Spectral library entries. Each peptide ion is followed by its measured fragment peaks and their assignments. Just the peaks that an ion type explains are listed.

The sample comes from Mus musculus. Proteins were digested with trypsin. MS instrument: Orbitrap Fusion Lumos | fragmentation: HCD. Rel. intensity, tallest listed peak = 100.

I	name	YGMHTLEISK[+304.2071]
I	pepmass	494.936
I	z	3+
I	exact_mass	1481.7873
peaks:
538.35 (100.0) y2,
451.32 (84.1) y1,
136.08 (41.1) Imm-Y,
832.37 (26.0) b7,
110.07 (19.9) Imm-H,
703.32 (13.6) b6,
590.24 (11.4) b5,
269.68 (10.8) y2²⁺,
305.21 (10.8) whole tag,
102.05 (10.7) Imm-E,
814.35 (10.6) b7-H2O,
651.44 (10.5) y3,
239.11 (10.1) internal HT,
685.31 (8.1) b6-H2O,
572.23 (7.9) b5-H2O,
215.14 (7.6) internal TL,
804.37 (7.5) a7,
489.19 (7.3) b4,
481.24 (5.8) internal HTLE,
326.13 (5.6) internal GMH,
461.20 (4.7) a4,
427.18 (4.5) internal GMHT,
780.48 (3.6) y4,
260.67 (3.4) y2-H2O²⁺
Certainty: very high

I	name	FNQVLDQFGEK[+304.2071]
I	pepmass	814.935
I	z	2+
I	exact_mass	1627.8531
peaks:
637.38 (100.0) y3,
451.32 (79.5) y1,
390.18 (77.1) b3,
262.12 (57.0) b2,
784.45 (50.4) y4,
120.08 (46.3) Imm-F,
101.07 (41.3) Imm-Q,
243.11 (30.5) internal NQ,
1027.54 (24.7) y6,
373.15 (22.6) b3-NH3,
895.49 (21.4) y5-NH3,
1140.62 (19.9) y7,
580.36 (19.8) y2,
200.14 (17.9) internal QV-CO,
912.51 (17.8) y5,
305.21 (16.3) whole tag,
489.25 (15.6) b4,
228.13 (14.2) internal QV,
342.18 (13.7) internal NQV,
245.09 (12.9) b2-NH3,
244.09 (9.1) internal DQ,
357.18 (9.0) internal LDQ,
461.25 (8.7) a4,
472.22 (6.6) b4-NH3,
234.12 (6.4) a2,
894.50 (6.0) y5-H2O,
619.37 (5.7) y3-H2O,
372.17 (5.5) b3-H2O,
362.18 (5.5) a3,
562.35 (5.3) y2-H2O,
229.12 (5.2) internal LD
Certainty: very high

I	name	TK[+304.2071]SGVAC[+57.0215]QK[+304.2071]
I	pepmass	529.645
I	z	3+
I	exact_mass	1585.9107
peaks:
451.32 (100.0) y1,
579.38 (59.8) y2,
678.41 (47.5) b4,
739.41 (47.4) y3,
810.45 (41.6) y4,
562.35 (41.0) y2-NH3,
534.36 (33.0) b2,
749.49 (27.4) a5,
305.21 (26.4) whole tag,
777.48 (21.3) b5,
232.08 (15.5) internal AC[+57.0215],
848.52 (14.1) b6,
244.13 (11.7) internal SGV,
516.35 (11.2) b2-H2O,
621.39 (10.8) b3,
281.68 (10.7) y2-NH3²⁺,
101.07 (10.4) Imm-Q,
370.21 (10.3) y3²⁺,
660.40 (9.7) b4-H2O,
361.69 (8.6) y3-NH3²⁺,
577.36 (7.8) internal K[+304.2071]SG,
561.37 (7.7) y2-H2O,
204.08 (7.2) internal AC[+57.0215]-CO,
415.76 (6.1) b6-H2O²⁺,
289.10 (5.8) internal C[+57.0215]Q,
793.42 (5.8) y4-NH3,
145.06 (4.4) internal SG
Certainty: very high